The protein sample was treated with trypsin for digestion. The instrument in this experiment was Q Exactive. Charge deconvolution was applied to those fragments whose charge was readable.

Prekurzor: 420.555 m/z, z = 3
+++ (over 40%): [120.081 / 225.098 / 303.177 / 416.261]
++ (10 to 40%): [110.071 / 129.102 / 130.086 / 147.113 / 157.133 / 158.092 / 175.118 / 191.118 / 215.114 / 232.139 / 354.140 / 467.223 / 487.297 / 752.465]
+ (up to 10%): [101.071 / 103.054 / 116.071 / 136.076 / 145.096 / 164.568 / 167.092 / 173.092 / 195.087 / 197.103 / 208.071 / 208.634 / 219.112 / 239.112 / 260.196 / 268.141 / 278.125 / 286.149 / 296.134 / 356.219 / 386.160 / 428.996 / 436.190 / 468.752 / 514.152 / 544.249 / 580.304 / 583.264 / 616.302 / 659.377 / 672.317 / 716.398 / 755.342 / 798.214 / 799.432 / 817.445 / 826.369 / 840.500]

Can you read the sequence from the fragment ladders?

The precursor at m/z 420.555 with charge 3+ has a neutral mass of 1258.643 Da.

y ladder as read from the C-terminus, with water plus a proton (19.018) as the base:
y1 175.118: +156.100 = R
y2 232.139: +57.021 = G
y3 303.177: +71.038 = A
y4 416.261: +113.084 = L/I
y5 487.297: +71.036 = A
y7 659.377: +172.080 = a gap that could be A + T
y8 716.398: +57.021 = G
y9 817.445: +101.047 = T
What is left from the last y ion to MH+: 442.21 = an open gap

With a proton (1.007) as the starting point, the b ladder from the N-terminus reads:
b2 219.112: +218.105 = a gap that could be A + F
b? 544.249: +325.137 = an open gap
b? 672.317: +128.068 = a gap that could be Q, or A + G

The complement of y 817.445 lies 224.10 from b 219.112: a gap that could be H + S
The complement of y 659.377 lies 71.04 from b 672.317: A
The complement of y 487.297 lies 101.04 from b 672.317: T

Result: <218.105><224.10>TGATALAGR, incomplete where a mass is shown. I and L are not distinguished.

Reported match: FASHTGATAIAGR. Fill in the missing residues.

FA weighs 218.106, for the gap of 218.105.
SH weighs 224.091, for the gap of 224.10.
Calculated mass 1258.642 Da; observed 1258.643 Da.

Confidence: secure
Ions assigned:
  110.071 immonium H
  120.081 immonium F
  145.096 int. AT-CO
  158.092 y1-NH3
  173.092 int. AT
  175.118 y1
  191.118 a2
  197.103 int. SH-CO
  208.634 y4²⁺
  215.114 y2-NH3
  219.112 b2
  225.098 int. SH
  232.139 y2
  239.112 int. HT
  278.125 int. ASH-H2O
  286.149 y3-NH3
  296.134 int. ASH
  303.177 y3
  416.261 y4
  468.752 y10-H2O²⁺
  487.297 y5
  544.249 b5
  583.264 b6-H2O
  659.377 y7
  672.317 b7
  716.398 y8
  755.342 b8-H2O
  799.432 y9-H2O
  817.445 y9
  826.369 b9-H2O